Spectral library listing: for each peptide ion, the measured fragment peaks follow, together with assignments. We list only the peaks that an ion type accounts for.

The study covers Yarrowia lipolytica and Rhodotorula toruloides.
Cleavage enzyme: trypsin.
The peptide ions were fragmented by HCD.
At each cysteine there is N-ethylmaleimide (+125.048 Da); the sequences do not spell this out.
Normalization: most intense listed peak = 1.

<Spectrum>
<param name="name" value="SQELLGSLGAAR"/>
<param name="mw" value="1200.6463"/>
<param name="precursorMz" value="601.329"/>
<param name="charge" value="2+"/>
<Mz>115.086 143.082 171.112 173.129 175.119 183.112 188.102 198.088 199.071 201.123 215.139 216.098 227.175 243.134 246.156 258.108 315.166 317.191 327.129 328.115 345.141 356.221 374.215 430.229 440.214 441.199 458.225 487.299 543.315 548.809 553.296 554.278 571.309 574.332 592.321 613.343 628.332 631.353 744.436 857.520 968.550 986.560 1097.593</Mz>
<rel>0.013 0.017 0.013 0.025 0.041 0.014 0.022 0.016 0.052 0.033 0.016 0.457 0.014 0.031 0.017 0.022 0.011 0.018 0.019 0.066 0.413 0.014 0.132 0.044 0.036 0.065 0.206 0.065 0.039 0.015 0.024 0.012 0.053 0.132 0.027 0.016 0.012 1.000 0.663 0.350 0.038 0.583 0.013</rel>
<ann>"internal-AA-28" "internal-AA" "internal-LG" "internal-SL-28" "y1" "internal-SL-18" "a2" "b2-18" "b2-17" "internal-SL" "internal-EL-28" "b2" "internal-LL" "internal-EL" "y2" "internal-QE" "internal-GSLG" "y3" "b3-18" "b3-17" "b3" "internal-ELL" "y4" "a4" "b4-18" "b4-17" "b4" "y5" "a5" "y11-18^2" "b5-18" "b5-17" "b5" "y6" "parent-18^2" "y7-18" "b6" "y7" "y8" "y9" "y10-18" "y10" "y11-17"</ann>
</Spectrum>
Confidence: 0.99

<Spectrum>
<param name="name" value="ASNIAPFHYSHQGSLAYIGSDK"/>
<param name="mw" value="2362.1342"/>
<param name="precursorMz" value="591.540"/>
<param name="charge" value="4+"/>
<Mz>110.071 120.080 129.101 131.081 136.075 147.111 159.078 273.118 406.197 519.274 613.288 636.307 659.987 682.338 697.315 697.684 735.691 753.375 764.706 805.889 831.906 841.410 866.460 905.433 953.958 989.477 1010.515</Mz>
<rel>0.130 0.119 0.094 0.127 0.317 0.193 0.178 0.138 0.292 0.187 0.107 0.557 0.629 0.137 1.000 0.095 0.274 0.143 0.200 0.139 0.115 0.121 0.116 0.201 0.654 0.355 0.158</rel>
<ann>"Imm-H" "Imm-F" "y1-18" "a2" "Imm-Y" "y1" "b2" "b3" "y4" "y5" "b11^2" "y17^3" "y18^3" "y6" "b13-17^2" "y19^3" "y20^3" "y7" "y21^3" "b15^2" "y15^2" "b16^2" "y8" "y16^2" "y17^2" "y18^2" "y10"</ann>
</Spectrum>
Confidence: 0.99

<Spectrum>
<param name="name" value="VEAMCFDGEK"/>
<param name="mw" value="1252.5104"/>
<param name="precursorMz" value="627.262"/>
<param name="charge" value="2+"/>
<Mz>120.080 129.102 147.112 201.122 229.117 300.155 333.176 412.169 448.202 513.210 577.725 595.273 823.330 954.368 1007.388 1025.406 1136.431 1154.448</Mz>
<rel>0.189 0.021 0.044 0.484 0.448 0.161 0.099 0.027 0.111 0.046 0.026 0.120 0.320 0.286 0.034 1.000 0.052 0.221</rel>
<ann>"Imm-F" "y1-18" "y1" "a2" "b2" "b3" "y3" "y6^2" "y4" "y8^2" "y9^2" "y5" "y6" "y7" "y8-18" "y8" "y9-18" "y9"</ann>
</Spectrum>
Confidence: 0.99

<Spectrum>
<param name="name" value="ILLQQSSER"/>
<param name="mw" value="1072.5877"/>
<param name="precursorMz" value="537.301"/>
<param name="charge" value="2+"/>
<Mz>175.118 199.179 227.174 242.149 257.123 304.160 340.258 355.233 358.669 359.161 367.674 370.208 391.193 415.703 424.216 468.317 472.245 478.224 480.758 483.291 528.294 528.786 588.273 589.257 596.378 606.283 716.331 717.315 734.341 829.413 830.399 847.424 943.482 960.508</Mz>
<rel>0.037 0.491 0.486 0.104 0.011 0.013 0.063 0.029 0.050 0.021 0.054 0.017 0.046 0.054 0.200 0.019 0.013 0.162 0.064 0.010 0.017 0.014 0.022 0.035 0.014 0.375 0.028 0.064 0.547 0.014 0.038 1.000 0.012 0.187</rel>
<ann>"y1" "a2" "b2" "internal-LQ" "internal-QQ" "y2" "b3" "internal-LLQ" "y6-18^2" "y6-17^2" "y6^2" "internal-LQQ" "y3" "y7-17^2" "y7^2" "b4" "y8-17^2" "y4" "y8^2" "internal-LLQQ" "parent-18^2" "parent-17^2" "y5-18" "y5-17" "b5" "y5" "y6-18" "y6-17" "y6" "y7-18" "y7-17" "y7" "y8-17" "y8"</ann>
</Spectrum>
Confidence: 0.99

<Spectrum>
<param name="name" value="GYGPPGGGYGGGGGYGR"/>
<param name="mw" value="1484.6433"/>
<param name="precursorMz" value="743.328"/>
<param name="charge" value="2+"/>
<Mz>127.086 136.075 155.081 175.119 193.096 278.112 309.157 509.249 529.239 556.248 604.776 623.294 633.286 680.311 734.324 806.353 843.376 900.393 957.412 1014.437 1111.491 1208.558 1265.570</Mz>
<rel>0.123 0.020 0.059 0.024 0.075 0.072 0.028 0.024 0.046 0.158 1.000 0.026 0.492 0.122 0.129 0.032 0.052 0.090 0.088 0.202 0.741 0.044 0.067</rel>
<ann>"internal-GP-28" "Imm-Y" "internal-GP" "y1" "a2" "b3" "internal-GPPG" "y5" "b6" "y13^2" "y14^2" "y7" "y15^2" "y8" "parent-18^2" "b9" "y9" "y10" "y11" "y12" "y13" "y14" "y15"</ann>
</Spectrum>
Confidence: 0.99